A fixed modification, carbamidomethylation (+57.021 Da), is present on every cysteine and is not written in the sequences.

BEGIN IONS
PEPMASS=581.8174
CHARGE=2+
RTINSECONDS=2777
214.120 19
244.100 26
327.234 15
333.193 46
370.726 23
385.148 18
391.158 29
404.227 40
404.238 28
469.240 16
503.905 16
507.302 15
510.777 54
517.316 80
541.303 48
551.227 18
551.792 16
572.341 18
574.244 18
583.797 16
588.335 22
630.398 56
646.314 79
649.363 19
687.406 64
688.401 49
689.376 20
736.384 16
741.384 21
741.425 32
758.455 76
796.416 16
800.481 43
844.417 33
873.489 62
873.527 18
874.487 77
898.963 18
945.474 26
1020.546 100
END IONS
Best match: AAFDQLIAWK
How sure: high, 99%
Chemical formula: C56H83N13O14; Monoisotopic mass: 1161.6182 Da; Precursor error: +1.7 ppm; Bonds covered: 7 of 9; Species: Caulobacter vibrioides; Observed mass: 1161.620 Da; Order taken from the database: W9-K10
Fragment ions: 333.193: y_2 | 391.158: int FDQ | 404.227: y_3 | 510.777: y_8^2 | 517.316: y_4 | 630.398: y_5 | 646.314: b_6 | 741.384: b_7-H2O | 741.425: y_6-NH3 | 758.455: y_6 | 873.489: y_7 | 1020.546: y_8
Probable second peptide in the scan: FKGPLDGETLVNDLVK, 3+, precursor 582.32. Ions: 588.335: y_5 | 687.406: y_6 | 800.481: y_7 | 844.417: b_8

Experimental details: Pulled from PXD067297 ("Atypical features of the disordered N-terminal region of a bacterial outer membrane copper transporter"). Organism(s): Caulobacter vibrioides NA1000. Conditions of this sample: strain: NA1000; medium: PYE. Protein digestion was performed with trypsin. Measured on timsTOF Pro.